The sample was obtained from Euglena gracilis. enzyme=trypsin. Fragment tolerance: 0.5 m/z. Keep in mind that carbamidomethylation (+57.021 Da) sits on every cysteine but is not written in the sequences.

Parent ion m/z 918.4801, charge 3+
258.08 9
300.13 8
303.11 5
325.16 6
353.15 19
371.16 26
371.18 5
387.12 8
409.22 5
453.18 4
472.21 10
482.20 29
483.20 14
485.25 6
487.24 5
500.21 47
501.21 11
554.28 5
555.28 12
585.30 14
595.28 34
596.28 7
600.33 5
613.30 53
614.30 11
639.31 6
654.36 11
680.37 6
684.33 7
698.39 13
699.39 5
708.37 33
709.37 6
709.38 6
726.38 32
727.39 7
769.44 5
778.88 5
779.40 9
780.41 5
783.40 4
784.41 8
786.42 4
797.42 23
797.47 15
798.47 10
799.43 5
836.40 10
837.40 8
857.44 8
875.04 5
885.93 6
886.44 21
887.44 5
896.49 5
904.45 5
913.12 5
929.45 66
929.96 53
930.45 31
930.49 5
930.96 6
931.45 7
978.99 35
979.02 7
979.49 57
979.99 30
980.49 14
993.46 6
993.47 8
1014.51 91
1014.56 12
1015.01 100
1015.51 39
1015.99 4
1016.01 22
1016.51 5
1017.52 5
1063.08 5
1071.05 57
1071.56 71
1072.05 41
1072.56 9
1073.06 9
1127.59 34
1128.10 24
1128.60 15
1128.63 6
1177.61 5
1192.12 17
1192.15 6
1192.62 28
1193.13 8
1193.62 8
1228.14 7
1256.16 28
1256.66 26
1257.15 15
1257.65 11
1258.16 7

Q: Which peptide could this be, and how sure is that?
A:
#1 EIGAELLAVSVDSQFSHLAWINTPR - 99%

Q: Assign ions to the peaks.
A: 300.13 (b3), 353.15 (b4-H2O), 371.16 (b4), 472.21 (a5), 482.20 (b5-H2O), 487.24 (y4), 500.21 (b5), 501.21 (b5 iso1), 554.28 (y9(2+)), 595.28 (b6-H2O), 596.28 (b6-H2O iso1), 600.33 (y5), 613.30 (b6), 614.30 (b6 iso1), 708.37 (b7-H2O), 709.37 (b7-H2O iso1), 726.38 (b7), 727.39 (b7 iso1), 778.88 (y13(2+)), 786.42 (y6), 797.42 (b8), 836.40 (y14(2+)), 857.44 (y7), 886.44 (y15(2+)), 896.49 (b9), 929.45 (y16(2+)), 979.49 (y17(2+)), 1015.01 (y18(2+)), 1071.56 (y19(2+)), 1127.59 (y20(2+)), 1177.61 (y10-NH3), 1192.62 (y21(2+)), 1256.16 (y23(2+))

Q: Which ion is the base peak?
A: The peak at m/z 1015.01 comes from y18(2+), that is, the last 18 residues (AVSVDSQFSHLAWINTPR), charge 2+.